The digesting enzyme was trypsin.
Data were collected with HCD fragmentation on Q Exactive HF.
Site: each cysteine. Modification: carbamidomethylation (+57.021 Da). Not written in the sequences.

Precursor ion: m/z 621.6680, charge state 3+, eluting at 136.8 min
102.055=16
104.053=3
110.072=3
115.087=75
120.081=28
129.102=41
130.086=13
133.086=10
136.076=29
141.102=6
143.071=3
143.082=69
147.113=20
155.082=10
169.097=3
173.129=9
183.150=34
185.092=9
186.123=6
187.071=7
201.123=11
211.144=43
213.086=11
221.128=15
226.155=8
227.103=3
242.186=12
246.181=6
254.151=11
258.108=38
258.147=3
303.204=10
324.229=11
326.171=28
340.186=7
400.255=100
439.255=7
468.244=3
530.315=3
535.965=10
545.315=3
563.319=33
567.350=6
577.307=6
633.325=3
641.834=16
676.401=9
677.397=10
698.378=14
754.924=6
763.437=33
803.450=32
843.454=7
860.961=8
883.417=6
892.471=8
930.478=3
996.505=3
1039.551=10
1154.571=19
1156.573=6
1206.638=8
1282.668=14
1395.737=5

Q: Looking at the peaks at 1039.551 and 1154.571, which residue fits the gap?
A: Between the peaks lies a gap of 115.020, matching aspartate (D), for which the residue mass is 115.027.

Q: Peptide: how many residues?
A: It has 17 residues.

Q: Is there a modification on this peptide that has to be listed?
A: Nope.

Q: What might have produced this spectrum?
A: {"AADPLIKDFESLYPGVK": 0.99}

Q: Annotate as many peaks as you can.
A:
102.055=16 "imm(E)"
104.053=3 "n/a"
110.072=3 "n/a"
115.087=75 "a2"
120.081=28 "imm(F)"
129.102=41 "y1-H2O"
130.086=13 "y1-NH3"
133.086=10 "n/a"
136.076=29 "imm(Y)"
141.102=6 "n/a"
143.071=3 "n/a"
143.082=69 "b2"
147.113=20 "y1"
155.082=10 "int(PG)"
169.097=3 "n/a"
173.129=9 "int(SL-CO)"
183.150=34 "int(PL-CO)"
185.092=9 "int(DP-CO)"
186.123=6 "n/a"
187.071=7 "int(AD)"
201.123=11 "int(SL)"
211.144=43 "int(PL)"
213.086=11 "int(DP)"
221.128=15 "n/a"
226.155=8 "n/a"
227.103=3 "n/a"
242.186=12 "int(IK)"
246.181=6 "y2"
254.151=11 "int(PGV)"
258.108=38 "b3"
258.147=3 "n/a"
303.204=10 "y3"
324.229=11 "int(PLI)"
326.171=28 "int(DPL)"
340.186=7 "n/a"
400.255=100 "y4"
439.255=7 "int(DPLI)"
468.244=3 "b5"
530.315=3 "n/a"
535.965=10 "y14+++"
545.315=3 "n/a"
563.319=33 "y5"
567.350=6 "int(PLIKD)"
577.307=6 "n/a"
633.325=3 "y11-NH3++"
641.834=16 "y11++"
676.401=9 "y6"
677.397=10 "n/a"
698.378=14 "y12++"
754.924=6 "y13++"
763.437=33 "y7"
803.450=32 "y14++"
843.454=7 "n/a"
860.961=8 "y15++"
883.417=6 "n/a"
892.471=8 "y8"
930.478=3 "n/a"
996.505=3 "n/a"
1039.551=10 "y9"
1154.571=19 "y10"
1156.573=6 "n/a"
1206.638=8 "n/a"
1282.668=14 "y11"
1395.737=5 "y12"